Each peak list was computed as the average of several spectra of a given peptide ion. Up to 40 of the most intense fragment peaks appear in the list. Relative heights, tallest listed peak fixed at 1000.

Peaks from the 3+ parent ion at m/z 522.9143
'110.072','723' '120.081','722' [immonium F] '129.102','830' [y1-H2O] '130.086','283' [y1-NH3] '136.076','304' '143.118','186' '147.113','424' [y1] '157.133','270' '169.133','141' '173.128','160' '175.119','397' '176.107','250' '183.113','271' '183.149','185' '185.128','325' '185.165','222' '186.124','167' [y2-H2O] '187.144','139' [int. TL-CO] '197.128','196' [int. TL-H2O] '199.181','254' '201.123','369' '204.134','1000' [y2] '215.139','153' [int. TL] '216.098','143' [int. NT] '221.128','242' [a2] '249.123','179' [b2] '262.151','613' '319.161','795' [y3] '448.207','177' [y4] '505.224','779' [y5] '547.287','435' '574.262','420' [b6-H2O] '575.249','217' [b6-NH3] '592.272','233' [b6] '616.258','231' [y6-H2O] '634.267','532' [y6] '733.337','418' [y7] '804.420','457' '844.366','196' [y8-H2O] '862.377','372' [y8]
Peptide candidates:
1. FTGANTLEVEGEN[+0.9840]GK	0.99
Modifications: deamidation on N13
Molecular formula: C66H103N17O27
Calculated monoisotopic mass: 1565.7209 Da
From protein: Dihydrolipoyl dehydrogenase (lpdA, P0A9P0)
Location: 119-133
Protein's organism: Escherichia coli

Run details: Sample source (organism): Escherichia coli. The method of fragmentation was HCD.